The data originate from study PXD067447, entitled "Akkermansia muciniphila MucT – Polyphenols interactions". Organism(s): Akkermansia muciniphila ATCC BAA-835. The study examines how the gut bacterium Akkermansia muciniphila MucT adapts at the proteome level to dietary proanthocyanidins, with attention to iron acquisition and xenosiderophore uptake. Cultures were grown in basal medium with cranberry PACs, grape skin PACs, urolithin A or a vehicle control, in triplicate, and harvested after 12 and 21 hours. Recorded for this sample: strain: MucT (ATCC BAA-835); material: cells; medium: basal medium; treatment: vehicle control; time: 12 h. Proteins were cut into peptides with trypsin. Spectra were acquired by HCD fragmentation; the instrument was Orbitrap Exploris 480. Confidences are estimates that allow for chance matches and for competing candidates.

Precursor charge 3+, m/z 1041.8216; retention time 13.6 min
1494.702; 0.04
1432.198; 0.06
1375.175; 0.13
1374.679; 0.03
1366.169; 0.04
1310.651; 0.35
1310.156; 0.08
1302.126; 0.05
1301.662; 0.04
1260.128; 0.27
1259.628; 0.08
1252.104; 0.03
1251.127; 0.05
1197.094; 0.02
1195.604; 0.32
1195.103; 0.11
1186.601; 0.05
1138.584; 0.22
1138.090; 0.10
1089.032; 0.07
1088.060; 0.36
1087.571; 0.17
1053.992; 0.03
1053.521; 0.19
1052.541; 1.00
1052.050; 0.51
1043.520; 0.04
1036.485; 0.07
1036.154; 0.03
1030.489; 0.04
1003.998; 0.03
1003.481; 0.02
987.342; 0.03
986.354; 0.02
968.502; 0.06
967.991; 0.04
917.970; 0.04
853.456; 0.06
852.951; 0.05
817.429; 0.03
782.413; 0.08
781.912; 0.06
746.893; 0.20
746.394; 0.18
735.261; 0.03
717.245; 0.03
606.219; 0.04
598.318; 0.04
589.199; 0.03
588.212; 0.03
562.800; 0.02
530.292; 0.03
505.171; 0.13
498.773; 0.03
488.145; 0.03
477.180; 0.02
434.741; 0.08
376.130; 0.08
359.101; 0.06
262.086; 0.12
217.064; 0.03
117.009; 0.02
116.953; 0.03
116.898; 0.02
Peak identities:
m/z 434.741: y9++
m/z 498.773: y10++ +Q
m/z 562.800: y11++ +Q
m/z 598.318: y12++ +A
m/z 746.394: y15++ +PAQ
m/z 781.912: y16++ +A
m/z 817.429: y17++ +A
m/z 852.951: y18++ +A
m/z 967.991: y20++ +TE
m/z 1052.050: y22++ +PA
m/z 1138.090: y24++ +TA
m/z 1195.103: y25++ +N
m/z 1259.628: y26++ +E
m/z 1310.156: y27++ +T
m/z 1374.679: y28++ +E
m/z 262.086: b2 +M[+15.9949]N
m/z 376.130: b3 +N
m/z 505.171: b4 +E
m/z 606.219: b5 +T
m/z 735.261: b6 +E
m/z 1043.520: y22-NH3++
m/z 1186.601: y25-NH3++
m/z 1366.169: y28-NH3++
m/z 359.101: b3-NH3
m/z 488.145: b4-NH3
m/z 588.212: b5-H2O
m/z 589.199: b5-NH3
m/z 717.245: b6-H2O
m/z 477.180: a4
m/z 1036.154: precursor-NH3+++
m/z 746.893: y15++ 13C
m/z 782.413: y16++ 13C
m/z 853.456: y18++ 13C
m/z 1036.485: precursor-NH3+++ 13C
m/z 1138.584: y24++ 13C
Suggested sequence: M[+15.9949]NNETENTAPATEAAAPAQAQQPATGGRGPR
Assignment confidence: 99%
PTMs: oxidation on M1
Molecular formula: C125H203N43O49S
Explained intensity: 44%
Cleavages seen: 16 of 30
Stretches of unproven order: M1-N2, T8-A9, P10-A11, T12-E13, P17-Q19, P23-R31